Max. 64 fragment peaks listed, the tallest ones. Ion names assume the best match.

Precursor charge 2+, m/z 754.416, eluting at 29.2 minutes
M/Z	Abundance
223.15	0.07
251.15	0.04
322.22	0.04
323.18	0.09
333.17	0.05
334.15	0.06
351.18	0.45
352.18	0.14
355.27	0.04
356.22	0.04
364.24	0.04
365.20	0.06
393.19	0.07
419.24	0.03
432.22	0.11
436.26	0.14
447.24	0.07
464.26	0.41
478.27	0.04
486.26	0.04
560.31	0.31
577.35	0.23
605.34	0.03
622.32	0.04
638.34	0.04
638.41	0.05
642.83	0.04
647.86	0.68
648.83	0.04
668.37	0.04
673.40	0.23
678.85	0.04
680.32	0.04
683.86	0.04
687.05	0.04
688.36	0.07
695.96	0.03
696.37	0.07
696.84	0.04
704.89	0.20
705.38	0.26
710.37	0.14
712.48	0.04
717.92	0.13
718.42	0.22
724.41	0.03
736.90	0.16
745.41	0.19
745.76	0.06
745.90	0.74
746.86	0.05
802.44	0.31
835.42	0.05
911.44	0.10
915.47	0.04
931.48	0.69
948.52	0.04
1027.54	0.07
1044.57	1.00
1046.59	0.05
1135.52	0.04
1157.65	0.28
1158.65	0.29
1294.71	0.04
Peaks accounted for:
- y3+ +QER, 432.22
- y4+ +K, 560.31
- y5+ +L, 673.40
- y6+ +E, 802.44
- y7+ +E, 931.48
- y8+ +I, 1044.57
- y9+ +L, 1157.65
- y10+ +H, 1294.71
- y10++, 647.86
- y11++ +N, 704.89
- b3+ +VNH, 351.18
- b4+ +L, 464.26
- b5+ +I, 577.35
- b7+ +EE, 835.42
- b8+ +L, 948.52
- y8-NH3+, 1027.54
- y11-NH3++, 696.37
- b3-H2O+, 333.17
- b3-NH3+, 334.15
- b4-NH3+, 447.24
- a3+, 323.18
- a4+, 436.26
- p-H2O++, 745.41
- p-NH3++, 745.90
- int. HL-CO, 223.15
- int. HL, 251.15
- int. LIE, 356.22
- int. HLI, 364.24
- int. NHL, 365.20
- int. NHLI, 478.27
- y11++ isotope, 705.38
- y9+ isotope, 1158.65
Best candidate: VNHLIEELKQER
Confidence: 60%
Alternatives: VHNLIEELKQER - 15%

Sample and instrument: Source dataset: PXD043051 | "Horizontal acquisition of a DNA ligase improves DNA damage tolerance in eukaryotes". Sample source (organism): Adineta vaga. Conditions of this sample: material: whole animal soluble protein extract. Cleaved with trypsin. The mass spectrometer used for acquisition was timsTOF Pro.